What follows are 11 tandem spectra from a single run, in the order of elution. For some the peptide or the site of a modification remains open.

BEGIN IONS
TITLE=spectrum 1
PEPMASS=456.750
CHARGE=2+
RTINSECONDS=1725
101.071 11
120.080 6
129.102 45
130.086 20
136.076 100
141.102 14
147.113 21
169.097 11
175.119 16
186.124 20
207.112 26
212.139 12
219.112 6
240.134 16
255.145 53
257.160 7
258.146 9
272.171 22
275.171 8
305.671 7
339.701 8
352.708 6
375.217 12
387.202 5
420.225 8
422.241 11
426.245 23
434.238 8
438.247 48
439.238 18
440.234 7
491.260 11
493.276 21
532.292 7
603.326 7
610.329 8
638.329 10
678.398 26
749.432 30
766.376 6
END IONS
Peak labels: [(147.113, "y1 +K"), (275.171, "y2 +Q"), (422.241, "y3 +F"), (493.276, "y4 +A"), (678.398, "y5 +K(cam)"), (339.701, "y5++"), (749.432, "y6 +A"), (375.217, "y6++"), (420.225, "b3 +YAK(cam)"), (491.260, "b4 +A"), (638.329, "b5 +F"), (766.376, "b6 +Q"), (129.102, "y1-H2O"), (130.086, "y1-NH3"), (257.160, "y2-H2O"), (258.146, "y2-NH3"), (207.112, "a2"), (219.112, "int. AF"), (101.071, "imm Q"), (120.080, "imm F"), (136.076, "imm Y")]
Proposed peptide: YAK(cam)AFQK
Assignment confidence: highly likely, 90%
Other candidates: nothing close
Modified residues: carbamidomethylation on K3 | Intensity explained: 56%

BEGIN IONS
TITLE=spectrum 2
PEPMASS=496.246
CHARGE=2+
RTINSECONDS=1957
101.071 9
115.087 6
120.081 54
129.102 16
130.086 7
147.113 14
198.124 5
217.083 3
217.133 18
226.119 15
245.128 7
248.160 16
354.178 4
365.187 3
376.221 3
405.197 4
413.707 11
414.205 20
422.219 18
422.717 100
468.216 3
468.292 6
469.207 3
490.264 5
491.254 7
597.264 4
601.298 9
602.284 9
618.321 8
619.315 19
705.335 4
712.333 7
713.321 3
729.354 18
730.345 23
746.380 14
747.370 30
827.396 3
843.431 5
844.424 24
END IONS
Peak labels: [(147.113, "y1 +K"), (248.160, "y2 +T"), (376.221, "y3 +Q"), (491.254, "y4 +N(deam)"), (619.315, "y5 +Q"), (747.370, "y6 +Q"), (844.424, "y7 +P"), (422.717, "y7++"), (245.128, "b2 +FP"), (129.102, "y1-H2O"), (130.086, "y1-NH3"), (601.298, "y5-H2O"), (602.284, "y5-NH3"), (729.354, "y6-H2O"), (730.345, "y6-NH3"), (365.187, "y6-H2O++"), (827.396, "y7-NH3"), (413.707, "y7-H2O++"), (414.205, "y7-NH3++"), (217.133, "a2"), (198.124, "int. PQ-CO"), (226.119, "int. PQ"), (354.178, "int. PQQ"), (469.207, "int. PQQN(deam)"), (597.264, "int. PQQN(deam)Q"), (101.071, "imm Q"), (120.081, "imm F")]
Proposed peptide: FPQQN(deam)QTK
Assignment confidence: about even, 55%
Other candidates: FPQQ(deam)NQTK (less likely, 30%); FPQQNQ(deam)TK (less likely, 10%)

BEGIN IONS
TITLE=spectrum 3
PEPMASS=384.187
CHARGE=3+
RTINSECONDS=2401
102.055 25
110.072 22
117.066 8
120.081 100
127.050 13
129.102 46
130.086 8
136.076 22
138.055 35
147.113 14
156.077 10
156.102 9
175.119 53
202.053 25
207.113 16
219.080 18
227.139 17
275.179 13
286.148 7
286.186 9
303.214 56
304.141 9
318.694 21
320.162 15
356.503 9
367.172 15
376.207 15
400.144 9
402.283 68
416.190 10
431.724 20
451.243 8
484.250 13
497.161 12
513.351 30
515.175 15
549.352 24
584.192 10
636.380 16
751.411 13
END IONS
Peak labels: [(175.119, "y1 +R"), (303.214, "y2 +K"), (402.283, "y3 +V"), (549.352, "y4 +F"), (275.179, "y4++"), (636.380, "y5 +S"), (318.694, "y5++"), (751.411, "y6 +D"), (376.207, "y6++"), (484.250, "y8++ +SE"), (127.050, "b2 +GS(-h2o)"), (400.144, "b5 +GSE"), (515.175, "b6 +D"), (286.186, "y2-NH3"), (431.724, "y7-H2O++"), (497.161, "b6-H2O"), (584.192, "b7-H2O"), (156.077, "a3"), (102.055, "imm E"), (120.081, "imm F")]
Proposed peptide: GS(-h2o)GSEDSFVKR
Assignment confidence: more likely than not, 70%
Other candidates: GSGSE(-h2o)DSFVKR (less likely, 20%)

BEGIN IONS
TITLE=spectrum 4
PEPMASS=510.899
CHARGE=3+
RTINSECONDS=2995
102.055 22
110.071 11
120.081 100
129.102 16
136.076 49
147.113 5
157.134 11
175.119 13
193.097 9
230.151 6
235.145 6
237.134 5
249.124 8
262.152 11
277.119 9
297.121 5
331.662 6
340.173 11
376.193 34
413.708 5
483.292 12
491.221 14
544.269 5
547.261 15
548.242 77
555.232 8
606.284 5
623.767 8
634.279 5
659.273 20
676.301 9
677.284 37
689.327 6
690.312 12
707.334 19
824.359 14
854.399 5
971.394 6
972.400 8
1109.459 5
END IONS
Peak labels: [(175.119, "y1 +R"), (262.152, "y2 +S"), (376.193, "y3 +N"), (491.221, "y4 +N(deam)"), (548.242, "y5 +G"), (677.284, "y6 +E"), (824.359, "y7 +F"), (230.151, "b2 +TK"), (544.269, "b5 +EQG"), (707.334, "b6 +Y"), (854.399, "b7 +F"), (659.273, "y6-H2O"), (689.327, "b6-H2O"), (690.312, "b6-NH3"), (249.124, "int. FE-CO"), (277.119, "int. FE"), (102.055, "imm E"), (120.081, "imm F"), (136.076, "imm Y")]
Proposed peptide: TKEQGYFEGN(deam)NSR
Assignment confidence: highly likely, 95%
Other candidates: nothing close
Modified residues: deamidation on N10 | Intensity explained: 73%

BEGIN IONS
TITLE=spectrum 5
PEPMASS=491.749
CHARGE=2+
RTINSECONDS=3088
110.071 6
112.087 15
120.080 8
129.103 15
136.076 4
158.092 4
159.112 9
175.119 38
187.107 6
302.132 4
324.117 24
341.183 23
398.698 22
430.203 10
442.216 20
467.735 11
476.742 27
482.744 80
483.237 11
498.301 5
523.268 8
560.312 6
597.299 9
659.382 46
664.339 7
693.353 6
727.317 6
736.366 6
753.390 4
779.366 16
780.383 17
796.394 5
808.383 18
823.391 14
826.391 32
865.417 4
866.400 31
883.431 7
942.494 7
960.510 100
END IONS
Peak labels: [(175.119, "y1 +R"), (560.312, "y5"), (659.382, "y6 +V"), (796.394, "y7 +D(na)"), (398.698, "y7++"), (883.431, "y8 +S"), (442.216, "y8++"), (187.107, "b2 +VS"), (324.117, "b3 +D(na)"), (808.383, "b8"), (158.092, "y1-NH3"), (430.203, "y4-NH3"), (779.366, "y7-NH3"), (865.417, "y8-H2O"), (866.400, "y8-NH3"), (159.112, "a2"), (780.383, "a8"), (482.744, "prec-H2O++"), (483.237, "prec-NH3++"), (112.087, "imm R-NH3")]
Proposed peptide: VSDVLNASR, carrying a sodium ion in place of a proton (+21.982 Da) at an undetermined site
Assignment confidence: highly likely, 90%
Other candidates: nothing close

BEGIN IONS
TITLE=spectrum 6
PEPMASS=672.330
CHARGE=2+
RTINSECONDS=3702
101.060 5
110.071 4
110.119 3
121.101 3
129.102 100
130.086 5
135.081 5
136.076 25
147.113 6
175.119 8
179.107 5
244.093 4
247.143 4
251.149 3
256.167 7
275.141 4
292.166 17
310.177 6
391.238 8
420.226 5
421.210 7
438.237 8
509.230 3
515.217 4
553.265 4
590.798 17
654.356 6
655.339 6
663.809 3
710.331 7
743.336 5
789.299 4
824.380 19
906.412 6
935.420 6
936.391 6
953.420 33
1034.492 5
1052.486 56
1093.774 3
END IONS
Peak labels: nothing assigned
Proposed peptide: no peptide assigned

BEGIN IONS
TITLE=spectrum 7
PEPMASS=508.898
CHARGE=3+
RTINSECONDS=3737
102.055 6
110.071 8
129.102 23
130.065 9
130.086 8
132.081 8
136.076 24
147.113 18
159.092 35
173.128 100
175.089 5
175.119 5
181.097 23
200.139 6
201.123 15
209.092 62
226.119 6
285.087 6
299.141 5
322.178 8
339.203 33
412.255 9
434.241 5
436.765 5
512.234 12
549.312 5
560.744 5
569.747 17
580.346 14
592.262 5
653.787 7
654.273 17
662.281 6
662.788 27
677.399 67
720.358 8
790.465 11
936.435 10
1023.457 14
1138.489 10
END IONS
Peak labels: [(147.113, "y1 +K"), (592.262, "y5"), (720.358, "y6 +K"), (936.435, "y8 +SE"), (1023.457, "y9 +S"), (512.234, "y9++"), (1138.489, "y10 +D"), (569.747, "y10++"), (662.788, "y11++ +W"), (201.123, "b2 +SL"), (129.102, "y1-H2O"), (130.086, "y1-NH3"), (560.744, "y10-H2O++"), (653.787, "y11-H2O++"), (654.273, "y11-NH3++"), (173.128, "a2"), (102.055, "imm E"), (159.092, "imm W")]
Proposed peptide: SLWDSSEKDNSQ(deam)K
Assignment confidence: about even, 50%
Other candidates: SLWDSSEKDN(deam)SQK (about even, 45%)

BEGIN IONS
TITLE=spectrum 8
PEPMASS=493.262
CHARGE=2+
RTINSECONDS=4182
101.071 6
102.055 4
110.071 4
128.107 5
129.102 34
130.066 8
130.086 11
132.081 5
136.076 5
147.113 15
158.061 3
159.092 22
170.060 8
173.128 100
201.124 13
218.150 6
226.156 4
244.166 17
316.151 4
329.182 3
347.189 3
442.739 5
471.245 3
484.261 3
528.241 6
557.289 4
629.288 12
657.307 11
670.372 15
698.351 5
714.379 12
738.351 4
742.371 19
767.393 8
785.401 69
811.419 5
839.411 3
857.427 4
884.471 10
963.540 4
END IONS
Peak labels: nothing assigned
Proposed peptide: unknown

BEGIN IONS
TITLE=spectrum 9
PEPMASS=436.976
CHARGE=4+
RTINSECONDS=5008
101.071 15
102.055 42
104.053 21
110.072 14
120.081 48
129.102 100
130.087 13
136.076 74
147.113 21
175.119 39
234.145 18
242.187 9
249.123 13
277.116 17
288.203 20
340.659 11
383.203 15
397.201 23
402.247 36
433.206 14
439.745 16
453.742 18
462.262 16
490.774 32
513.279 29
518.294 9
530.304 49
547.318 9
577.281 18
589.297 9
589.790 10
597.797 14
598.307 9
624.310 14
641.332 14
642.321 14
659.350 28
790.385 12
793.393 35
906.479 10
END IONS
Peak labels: [(147.113, "y1 +K"), (234.145, "y2 +S"), (577.281, "y5 +DDL"), (340.659, "b6++"), (793.393, "b7 +L"), (397.201, "b7++"), (906.479, "b8 +I"), (453.742, "b8++"), (642.321, "b11++ +VYD"), (129.102, "y1-H2O"), (130.087, "y1-NH3"), (110.072, "imm H"), (136.076, "imm Y")]
Proposed peptide: DNGK(cam)HALIVYDDLSK
Assignment confidence: less likely, 30%
Other candidates: DNGKH(cam)ALIVYDDLSK (less likely, 20%); (cam)-DNGKHALIVYDDLSK (less likely, 15%); D(cam)NGKHALIVYDDLSK (less likely, 5%)

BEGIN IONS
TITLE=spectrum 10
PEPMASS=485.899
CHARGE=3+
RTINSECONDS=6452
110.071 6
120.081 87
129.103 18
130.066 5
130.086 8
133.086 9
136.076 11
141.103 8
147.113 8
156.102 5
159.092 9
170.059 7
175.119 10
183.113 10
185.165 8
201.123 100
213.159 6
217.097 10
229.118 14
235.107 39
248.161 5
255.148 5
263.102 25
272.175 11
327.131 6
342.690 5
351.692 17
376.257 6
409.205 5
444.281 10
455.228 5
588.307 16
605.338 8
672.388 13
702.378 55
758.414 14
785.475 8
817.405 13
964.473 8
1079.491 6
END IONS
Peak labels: [(147.113, "y1 +K"), (248.161, "y2 +T"), (376.257, "y3 +K"), (702.378, "y6 +PND"), (351.692, "y6++"), (817.405, "y7 +D"), (409.205, "y7++"), (964.473, "y8 +F"), (1079.491, "y9 +D"), (229.118, "b2 +DL"), (129.103, "y1-H2O"), (130.086, "y1-NH3"), (342.690, "y6-H2O++"), (201.123, "a2"), (235.107, "int. FD-CO"), (263.102, "int. FD"), (327.131, "int. DPN"), (455.228, "int. PNDK"), (120.081, "imm F")]
Proposed peptide: DLFDFDPNDKTK via the M+1 peak
Assignment confidence: almost certain, 99%
Other candidates: nothing close
Modified residues: none | Intensity explained: 69%

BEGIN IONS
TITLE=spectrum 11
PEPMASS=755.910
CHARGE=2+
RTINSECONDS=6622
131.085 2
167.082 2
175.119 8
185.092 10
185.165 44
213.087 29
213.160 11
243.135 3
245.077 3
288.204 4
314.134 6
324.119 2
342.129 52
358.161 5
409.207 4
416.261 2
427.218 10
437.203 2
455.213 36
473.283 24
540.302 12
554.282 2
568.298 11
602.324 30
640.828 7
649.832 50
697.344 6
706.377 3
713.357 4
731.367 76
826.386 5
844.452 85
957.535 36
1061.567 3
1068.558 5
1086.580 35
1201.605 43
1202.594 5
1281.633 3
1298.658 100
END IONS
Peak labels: [(175.119, "y1 +R"), (288.204, "y2 +L"), (416.261, "y3 +Q"), (473.283, "y4 +G"), (602.324, "y5 +E"), (731.367, "y6 +E"), (844.452, "y7 +L"), (957.535, "y8 +L"), (1086.580, "y9 +E"), (1201.605, "y10 +D"), (1298.658, "y11 +P"), (649.832, "y11++"), (706.377, "y12++ +I"), (213.160, "b2 +VI"), (554.282, "b5 +PDE"), (713.357, "y6-H2O"), (1068.558, "y9-H2O"), (1281.633, "y11-NH3"), (640.828, "y11-H2O++"), (185.165, "a2"), (185.092, "int. PD-CO"), (213.087, "int. PD"), (243.135, "int. EL"), (245.077, "int. DE"), (324.119, "int. PDE-H2O"), (342.129, "int. PDE"), (358.161, "int. DEL"), (455.213, "int. IPDE"), (568.298, "int. PDELL"), (697.344, "int. PDELLE")]
Proposed peptide: VIPDELLEEGQLR
Assignment confidence: almost certain, 99%
Other candidates: nothing close
Modified residues: none | Intensity explained: 93%

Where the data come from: Sample source (organism): Saccharomyces cerevisiae. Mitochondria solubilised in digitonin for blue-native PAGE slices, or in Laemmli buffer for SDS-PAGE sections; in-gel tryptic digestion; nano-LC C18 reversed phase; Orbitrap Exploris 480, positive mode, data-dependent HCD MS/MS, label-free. The sample: material: mitochondria. Enzyme: trypsin. The mass spectrometer was Orbitrap Exploris 480.